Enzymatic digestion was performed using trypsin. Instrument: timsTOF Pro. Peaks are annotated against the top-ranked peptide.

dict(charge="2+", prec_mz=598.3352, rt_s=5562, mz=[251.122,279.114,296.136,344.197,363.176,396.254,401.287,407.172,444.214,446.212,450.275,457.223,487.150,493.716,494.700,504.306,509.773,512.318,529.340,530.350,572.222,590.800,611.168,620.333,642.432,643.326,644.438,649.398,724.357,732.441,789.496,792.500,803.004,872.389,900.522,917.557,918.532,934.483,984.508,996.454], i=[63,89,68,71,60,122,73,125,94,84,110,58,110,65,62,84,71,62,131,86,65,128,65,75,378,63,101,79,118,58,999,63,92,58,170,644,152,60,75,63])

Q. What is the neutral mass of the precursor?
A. From (m/z − 1.00728) × 2 we get 1194.656 Da.

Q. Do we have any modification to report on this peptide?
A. Modifications to report: none.

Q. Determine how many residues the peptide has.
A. 9 residues in total.

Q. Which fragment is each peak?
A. 251.122 [a2] | 279.114 [b2] | 401.287 [y3] | 407.172 [b3] | 512.318 [y4-NH3] | 529.340 [y4] | 642.432 [y5] | 789.496 [y6] | 900.522 [y7-NH3] | 917.557 [y7]

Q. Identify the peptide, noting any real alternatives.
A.
1. FMQFIQLLR | 99%

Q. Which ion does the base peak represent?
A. Ion y6 is the peak at m/z 789.496: the last 6 residues (FIQLLR), charge 1+.